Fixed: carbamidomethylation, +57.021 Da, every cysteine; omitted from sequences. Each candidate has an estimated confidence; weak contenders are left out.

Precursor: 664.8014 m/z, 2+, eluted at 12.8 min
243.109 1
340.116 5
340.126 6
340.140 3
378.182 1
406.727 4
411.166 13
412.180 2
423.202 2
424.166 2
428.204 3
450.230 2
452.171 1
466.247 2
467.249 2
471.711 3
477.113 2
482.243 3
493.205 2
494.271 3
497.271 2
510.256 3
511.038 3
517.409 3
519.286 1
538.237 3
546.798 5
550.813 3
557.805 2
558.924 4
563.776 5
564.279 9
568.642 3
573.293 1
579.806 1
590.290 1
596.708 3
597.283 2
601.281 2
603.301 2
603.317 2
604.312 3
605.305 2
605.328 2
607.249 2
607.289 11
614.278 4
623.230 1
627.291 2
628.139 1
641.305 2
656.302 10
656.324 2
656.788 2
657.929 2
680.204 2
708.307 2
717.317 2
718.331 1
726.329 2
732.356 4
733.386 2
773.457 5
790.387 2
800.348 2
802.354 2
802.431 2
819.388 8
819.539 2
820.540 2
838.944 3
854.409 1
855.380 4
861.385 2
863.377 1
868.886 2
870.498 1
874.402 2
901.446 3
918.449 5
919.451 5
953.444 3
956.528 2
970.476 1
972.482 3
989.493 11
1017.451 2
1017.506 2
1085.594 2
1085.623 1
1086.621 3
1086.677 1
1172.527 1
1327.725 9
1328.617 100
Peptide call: DSHAVSEHFSGR (prob. 99%)
Modifications: none
Precursor error: -1.7 ppm
Intensity explained: 49%
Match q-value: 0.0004
Specificity: one end was not made by the enzyme
Residues the ladder does not order: F9-R12
Labelled peaks: {"1328.617": "parent", "411.166": "b4", "989.493": "y9", "607.289": "y11(2+)", "656.302": "parent-NH3(2+)", "819.388": "y7", "340.126": "b3", "563.776": "y10(2+)", "919.451": "y8 isotope", "918.449": "y8", "732.356": "y6", "603.301": "y5", "802.354": "y7-NH3", "466.247": "y4", "708.307": "b7-H2O", "863.377": "b8"}

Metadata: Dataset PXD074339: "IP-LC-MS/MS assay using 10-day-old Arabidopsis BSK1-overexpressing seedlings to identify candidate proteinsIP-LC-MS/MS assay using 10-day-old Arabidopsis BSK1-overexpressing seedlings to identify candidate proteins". Source species: Arabidopsis thaliana. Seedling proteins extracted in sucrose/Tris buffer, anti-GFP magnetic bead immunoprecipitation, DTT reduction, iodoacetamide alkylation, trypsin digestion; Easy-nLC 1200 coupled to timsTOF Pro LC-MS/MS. Sample details: material: seedlings; time: 10 days; extract: anti-GFP immunoprecipitation. Proteolytic enzyme: trypsin. Tandem mass spectra were obtained on timsTOF Pro by means of CID fragmentation.